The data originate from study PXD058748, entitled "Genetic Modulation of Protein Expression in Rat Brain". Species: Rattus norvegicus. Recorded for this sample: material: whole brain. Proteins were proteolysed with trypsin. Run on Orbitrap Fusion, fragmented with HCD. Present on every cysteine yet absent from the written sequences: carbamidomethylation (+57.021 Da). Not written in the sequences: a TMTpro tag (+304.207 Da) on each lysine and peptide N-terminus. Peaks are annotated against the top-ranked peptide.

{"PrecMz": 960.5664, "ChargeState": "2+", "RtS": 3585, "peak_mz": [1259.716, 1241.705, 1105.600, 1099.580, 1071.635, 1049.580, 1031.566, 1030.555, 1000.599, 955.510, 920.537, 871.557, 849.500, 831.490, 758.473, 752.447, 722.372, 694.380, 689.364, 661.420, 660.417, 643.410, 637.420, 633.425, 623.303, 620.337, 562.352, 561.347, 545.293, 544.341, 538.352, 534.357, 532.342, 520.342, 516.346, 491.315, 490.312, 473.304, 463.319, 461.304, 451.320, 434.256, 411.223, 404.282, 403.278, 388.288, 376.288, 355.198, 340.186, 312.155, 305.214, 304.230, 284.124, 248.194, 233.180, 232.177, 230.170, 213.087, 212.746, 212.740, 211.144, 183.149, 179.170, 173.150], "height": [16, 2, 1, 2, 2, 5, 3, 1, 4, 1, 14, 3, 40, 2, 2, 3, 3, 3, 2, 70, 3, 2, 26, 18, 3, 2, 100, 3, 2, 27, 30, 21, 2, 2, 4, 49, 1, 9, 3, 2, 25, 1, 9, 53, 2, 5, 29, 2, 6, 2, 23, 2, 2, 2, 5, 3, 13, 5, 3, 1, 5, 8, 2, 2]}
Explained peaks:
m/z 451.320: y1 +K
m/z 538.352: y2 +S
m/z 637.420: y3 +V
m/z 752.447: y4 +D
m/z 849.500: y5 +P
m/z 920.537: y6 +A
m/z 1049.580: y7 +E
m/z 1259.716: y9 +PI
m/z 404.282: b1 +V
m/z 491.315: b2 +S
m/z 562.352: b3 +A
m/z 661.420: b4 +V
m/z 758.473: b5 +P
m/z 871.557: b6 +I
m/z 1000.599: b7 +E
m/z 1071.635: b8 +A
m/z 520.342: y2-H2O
m/z 831.490: y5-H2O
m/z 1031.566: y7-H2O
m/z 1241.705: y9-H2O
m/z 473.304: b2-H2O
m/z 544.341: b3-H2O
m/z 643.410: b4-H2O
m/z 376.288: a1
m/z 463.319: a2
m/z 534.357: a3
m/z 633.425: a4
m/z 183.149: internal PI-CO
m/z 211.144: internal PI
m/z 213.087: internal PD
m/z 284.124: internal APD
m/z 312.155: internal PDV
m/z 340.186: internal PIE
m/z 355.198: internal SAVP
m/z 411.223: internal PIEA
m/z 623.303: internal PIEAPD
m/z 305.214: tag ion
Possible sequences:
- VSAVPIEAPDVSK 99%
Bonds covered: 12 of 12 | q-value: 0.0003 | Protein match: Protein unc-13 homolog A (Unc13a, Q62768) | Taxon: Rattus norvegicus | Measured neutral mass: 1919.118 Da